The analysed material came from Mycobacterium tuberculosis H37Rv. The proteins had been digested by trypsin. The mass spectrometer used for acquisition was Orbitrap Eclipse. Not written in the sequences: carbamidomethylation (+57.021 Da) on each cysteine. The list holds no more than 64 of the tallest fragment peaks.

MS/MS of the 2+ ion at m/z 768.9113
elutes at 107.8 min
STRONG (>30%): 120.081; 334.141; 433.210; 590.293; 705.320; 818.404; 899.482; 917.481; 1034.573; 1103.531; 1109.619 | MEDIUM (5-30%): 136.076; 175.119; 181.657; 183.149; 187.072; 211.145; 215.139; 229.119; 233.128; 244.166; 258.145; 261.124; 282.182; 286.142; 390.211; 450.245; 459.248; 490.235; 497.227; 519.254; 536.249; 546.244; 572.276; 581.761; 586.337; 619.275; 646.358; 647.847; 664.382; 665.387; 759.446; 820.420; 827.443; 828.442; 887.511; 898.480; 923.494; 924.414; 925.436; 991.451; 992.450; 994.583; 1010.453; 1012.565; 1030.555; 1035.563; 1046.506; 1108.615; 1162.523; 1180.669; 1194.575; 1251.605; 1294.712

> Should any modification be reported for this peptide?
No modification to report.

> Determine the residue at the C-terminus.
Residue: lysine (K).

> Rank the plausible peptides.
LEPYFQISAMLPK
Confidence: 0.99
Alternatives: n/a

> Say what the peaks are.
120.08 (imm F), 136.08 (imm Y), 215.14 (a2), 244.17 (y2), 646.36 (y6), 647.85 (y11²⁺), 759.45 (y7), 887.51 (y8), 1034.57 (y9)

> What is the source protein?
Protein Rv0740 (Rv0740, O53803), residues 19 to 31.

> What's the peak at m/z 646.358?
Peak at m/z 646.358, assigned y6: the last 6 residues (SAMLPK), charge 1+.

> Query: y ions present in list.
y2, y6, y7, y8, y9 and y11.

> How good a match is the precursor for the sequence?
That is an error of +1.5 ppm, since the calculated m/z is 768.9102.